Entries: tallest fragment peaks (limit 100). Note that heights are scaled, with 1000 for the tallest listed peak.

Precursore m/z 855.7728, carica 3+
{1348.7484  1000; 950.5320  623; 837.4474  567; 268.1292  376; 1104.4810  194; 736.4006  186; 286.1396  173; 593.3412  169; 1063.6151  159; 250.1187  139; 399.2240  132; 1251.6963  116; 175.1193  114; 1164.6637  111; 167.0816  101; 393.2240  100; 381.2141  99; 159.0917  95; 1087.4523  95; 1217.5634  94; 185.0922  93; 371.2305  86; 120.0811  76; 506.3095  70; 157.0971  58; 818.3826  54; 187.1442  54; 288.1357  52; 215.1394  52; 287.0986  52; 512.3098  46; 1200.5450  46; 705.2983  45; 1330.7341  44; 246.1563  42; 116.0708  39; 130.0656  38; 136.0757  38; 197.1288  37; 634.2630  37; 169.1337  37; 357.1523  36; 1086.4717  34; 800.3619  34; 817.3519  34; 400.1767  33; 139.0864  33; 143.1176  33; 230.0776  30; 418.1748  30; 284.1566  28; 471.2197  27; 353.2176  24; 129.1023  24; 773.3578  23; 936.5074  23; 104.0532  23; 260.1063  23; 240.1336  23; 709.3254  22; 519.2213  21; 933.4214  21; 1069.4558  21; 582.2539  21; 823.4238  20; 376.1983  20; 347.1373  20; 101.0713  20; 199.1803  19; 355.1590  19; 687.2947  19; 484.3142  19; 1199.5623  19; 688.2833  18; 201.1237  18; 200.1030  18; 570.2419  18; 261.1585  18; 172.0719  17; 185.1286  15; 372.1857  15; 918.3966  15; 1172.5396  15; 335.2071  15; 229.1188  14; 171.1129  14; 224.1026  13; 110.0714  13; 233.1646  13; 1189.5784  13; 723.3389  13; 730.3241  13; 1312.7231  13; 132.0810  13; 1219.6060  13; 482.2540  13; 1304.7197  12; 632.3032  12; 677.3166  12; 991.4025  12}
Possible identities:
  WTSMQAIDNGIPSTIITE[Methyl]SLFAR - strong
Modified residues: methylation on E18
Chemical formula: C114H181N29O36S
Calculated mass: 2564.2945 Da
Error: +0.8 ppm
Intensity explained: 83%
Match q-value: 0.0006
Protein match: 6-phosphogluconate dehydrogenase, NAD(+)-dependent, decarboxylating (gntZ, P12013)
Peak assignments:
101.0713	Imm-Q
104.0532	Imm-M
120.0811	Imm-F
143.1176	int GI-CO
157.0971	int PS-CO
159.0917	Imm-W
167.0816	int PS-H2O
171.1129	int GI
172.0719	int NG
175.1193	y1+
185.0922	int PS
185.1286	int AI
187.1442	int TI-CO
197.1288	int TI-H2O
200.1030	int QA
201.1237	int SL
215.1394	int TI
229.1188	int ID
230.0776	int DN
233.1646	int LF-CO
246.1563	y2+
260.1063	int MQ
261.1585	int LF
268.1292	int PST-H2O
286.1396	int PST
287.0986	int DNG
288.1357	b2+
347.1373	int SMQ
357.1523	b3-H2O+
376.1983	y3-NH3+
393.2240	y3+
399.2240	int IPST
418.1748	int SMQA
506.3095	y4+
512.3098	int PSTII
593.3412	y5+
634.2630	b5+
687.2947	b6-H2O+
688.2833	b6-NH3+
705.2983	b6+
736.4006	y6+
818.3826	b7+
837.4474	y7+
933.4214	b8+
950.5320	y8+
1063.6151	y9+
1086.4717	b10-H2O+
1087.4523	b10-NH3+
1104.4810	b10+
1164.6637	y10+
1199.5623	b11-H2O+
1200.5450	b11-NH3+
1217.5634	b11+
1251.6963	y11+
1330.7341	y12-H2O+
1348.7484	y12+

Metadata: The biological source of the sample is Bacillus subtilis subsp. subtilis str. 168. Conditions of this sample: strain: 168. Proteins were proteolysed with trypsin. The mass spectrometer used for acquisition was Q Exactive.